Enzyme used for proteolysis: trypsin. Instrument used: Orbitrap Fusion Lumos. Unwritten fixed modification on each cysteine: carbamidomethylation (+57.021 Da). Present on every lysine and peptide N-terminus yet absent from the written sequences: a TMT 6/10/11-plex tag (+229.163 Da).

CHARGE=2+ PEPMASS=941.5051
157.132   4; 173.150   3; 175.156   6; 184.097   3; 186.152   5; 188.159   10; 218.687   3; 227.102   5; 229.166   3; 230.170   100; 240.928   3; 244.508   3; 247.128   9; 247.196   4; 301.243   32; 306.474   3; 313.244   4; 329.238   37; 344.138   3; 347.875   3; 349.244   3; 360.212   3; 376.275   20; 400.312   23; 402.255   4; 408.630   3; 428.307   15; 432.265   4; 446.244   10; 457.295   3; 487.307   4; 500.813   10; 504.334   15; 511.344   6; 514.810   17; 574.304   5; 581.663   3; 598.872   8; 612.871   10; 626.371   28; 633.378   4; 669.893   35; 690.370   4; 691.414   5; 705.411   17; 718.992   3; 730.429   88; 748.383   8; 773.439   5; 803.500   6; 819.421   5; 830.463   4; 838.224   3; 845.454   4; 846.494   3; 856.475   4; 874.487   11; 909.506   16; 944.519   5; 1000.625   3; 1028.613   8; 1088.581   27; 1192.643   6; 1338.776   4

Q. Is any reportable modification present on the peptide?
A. Yes, the peptide is modified: oxidation on M3.

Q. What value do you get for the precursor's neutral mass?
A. Neutral mass = 2 × (m/z − 1.00728) = 1880.996 Da.

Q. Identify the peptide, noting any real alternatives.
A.
- VVM[+15.9949]DFTVDPEQK [0.99]

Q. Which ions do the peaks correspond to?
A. [(376.275, "y1"), (504.334, "y2"), (633.378, "y3"), (730.429, "y4"), (845.454, "y5"), (944.519, "y6"), (1192.643, "y8"), (329.238, "b1"), (428.307, "b2"), (690.370, "b4"), (487.307, "y2-NH3"), (511.344, "b3-CH4SO"), (626.371, "b4-CH4SO"), (773.439, "b5-CH4SO"), (819.421, "b5-H2O"), (874.487, "b6-CH4SO"), (1088.581, "b8-CH4SO"), (301.243, "a1"), (400.312, "a2"), (909.506, "parent-CH4SO^2"), (230.170, "tag ion")]

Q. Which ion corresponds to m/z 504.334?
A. m/z 504.334, ion y2, the last 2 residues (QK), charge 1+.

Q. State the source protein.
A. Small ribosomal subunit protein mS39 (Ptcd3, Q14C51), residues 649 to 660.

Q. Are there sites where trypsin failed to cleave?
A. It has none.